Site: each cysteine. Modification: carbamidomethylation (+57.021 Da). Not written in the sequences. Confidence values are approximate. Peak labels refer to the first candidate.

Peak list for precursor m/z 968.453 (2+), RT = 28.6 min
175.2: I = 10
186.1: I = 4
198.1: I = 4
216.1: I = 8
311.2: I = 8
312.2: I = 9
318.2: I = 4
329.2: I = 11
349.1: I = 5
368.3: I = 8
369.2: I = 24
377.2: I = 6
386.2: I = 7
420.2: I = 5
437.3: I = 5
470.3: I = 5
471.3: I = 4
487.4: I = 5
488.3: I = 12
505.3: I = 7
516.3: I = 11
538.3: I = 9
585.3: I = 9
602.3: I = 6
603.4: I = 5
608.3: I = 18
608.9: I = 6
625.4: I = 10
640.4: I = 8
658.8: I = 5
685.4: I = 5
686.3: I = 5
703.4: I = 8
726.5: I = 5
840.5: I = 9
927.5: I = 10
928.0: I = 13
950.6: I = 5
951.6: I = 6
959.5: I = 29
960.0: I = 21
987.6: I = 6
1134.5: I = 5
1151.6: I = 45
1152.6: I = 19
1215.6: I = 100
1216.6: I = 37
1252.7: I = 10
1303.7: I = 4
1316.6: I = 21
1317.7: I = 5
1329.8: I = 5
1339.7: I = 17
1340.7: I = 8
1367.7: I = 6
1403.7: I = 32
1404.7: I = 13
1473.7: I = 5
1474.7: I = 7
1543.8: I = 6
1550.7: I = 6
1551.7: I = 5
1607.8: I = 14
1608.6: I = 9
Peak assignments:
175.2,y(1)
437.3,y(3)
538.3,y(4)
625.4,y(5)
726.5,y(6)
840.5,y(7)
987.6,y(8)
1215.6,y(10)
1316.6,y(11)
658.8,y(11) 2+
1403.7,y(12)
1550.7,y(13)
1607.8,y(14)
216.1,b(2)
329.2,b(3)
386.2,b(4)
420.2,y(3)-NH3
198.1,b(2)-H2O
311.2,b(3)-H2O
312.2,b(3)-NH3
368.3,b(4)-H2O
369.2,b(4)-NH3
516.3,b(5)-NH3
602.3,b(6)-H2O
703.4,b(7)-H2O
505.3,a(5)
608.3,y(5)-NH3 or y(10) 2+
959.5,precursor-H2O 2+
1216.6,y(10) isotope
1317.7,y(11) isotope
1404.7,y(12) isotope
1551.7,y(13) isotope
1608.6,y(14) isotope
Possible peptides:
* QSLGFSTPMM(ox)NTSTYVR 0.85
* QSLGFSTPM(ox)MNTSTYVR 0.10
The site of the modification is ambiguous.
PTMs: oxidation on M10 | Molecular formula: C82H130N22O28S2 | Monoisotopic mass: 1934.8866 Da | Share of listed intensity explained: 63% | Backbone bonds with an ion: 13 of 16 | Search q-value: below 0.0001 | Protein: DNA-directed RNA polymerase subunit beta (Nmar_0347, A9A459) | Location: 668-684 | Taxon: Nitrosopumilus maritimus | Order taken from the database: Q1-S2, P8-M9, Y15-V16

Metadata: Taxonomy: Nitrosopumilus maritimus SCM1. The sample: strain: SCM1; material: whole cells; medium: trace metal clean medium with 1 mM ammonia. Protease used: trypsin. The spectra were recorded on Orbitrap Fusion. Fragment m/z values are accurate only to about 0.5.